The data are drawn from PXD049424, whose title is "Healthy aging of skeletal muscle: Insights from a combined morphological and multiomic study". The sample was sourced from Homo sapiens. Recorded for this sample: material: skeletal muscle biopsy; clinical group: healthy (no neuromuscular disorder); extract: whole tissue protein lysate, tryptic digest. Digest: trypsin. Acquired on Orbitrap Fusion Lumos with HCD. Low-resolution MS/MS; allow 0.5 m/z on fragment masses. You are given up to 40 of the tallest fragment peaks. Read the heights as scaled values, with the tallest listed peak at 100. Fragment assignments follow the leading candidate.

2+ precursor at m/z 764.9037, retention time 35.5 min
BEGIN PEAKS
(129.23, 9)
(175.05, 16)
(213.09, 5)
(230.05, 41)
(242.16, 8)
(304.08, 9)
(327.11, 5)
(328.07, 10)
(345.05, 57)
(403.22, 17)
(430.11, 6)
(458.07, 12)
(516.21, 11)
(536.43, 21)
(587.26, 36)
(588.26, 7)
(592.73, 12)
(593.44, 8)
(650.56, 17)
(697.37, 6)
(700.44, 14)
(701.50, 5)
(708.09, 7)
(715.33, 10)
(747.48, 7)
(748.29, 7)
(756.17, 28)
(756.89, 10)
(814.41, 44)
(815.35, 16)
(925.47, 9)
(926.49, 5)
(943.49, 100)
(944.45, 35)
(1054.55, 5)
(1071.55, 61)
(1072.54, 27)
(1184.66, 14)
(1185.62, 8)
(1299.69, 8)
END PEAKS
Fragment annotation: [(175.05, "y1"), (213.09, "b2-17"), (230.05, "b2"), (304.08, "y2"), (327.11, "b3-18"), (328.07, "b3-17"), (345.05, "b3"), (403.22, "y3"), (430.11, "a4"), (458.07, "b4"), (516.21, "y4"), (536.43, "y9^2+"), (587.26, "y5"), (588.26, "y5 isotope"), (592.73, "y10^2+"), (650.56, "y11^2+"), (697.37, "b6-18"), (700.44, "y6"), (701.50, "y6 isotope"), (708.09, "y12^2+"), (715.33, "b6"), (756.17, "prec-18^2+"), (814.41, "y7"), (815.35, "y7 isotope"), (925.47, "y8-18 or b8-17"), (943.49, "y8"), (944.45, "y8 isotope"), (1054.55, "y9-17"), (1071.55, "y9"), (1072.54, "y9 isotope"), (1184.66, "y10"), (1185.62, "y10 isotope"), (1299.69, "y11")]
Best candidate: NDDLKENIAIVER, probability 99%
Modifications: none; Chemical formula: C64H109N19O24; Monoisotopic mass: 1527.7893 Da; Matched intensity: 93%; Measured neutral mass: 1527.793 Da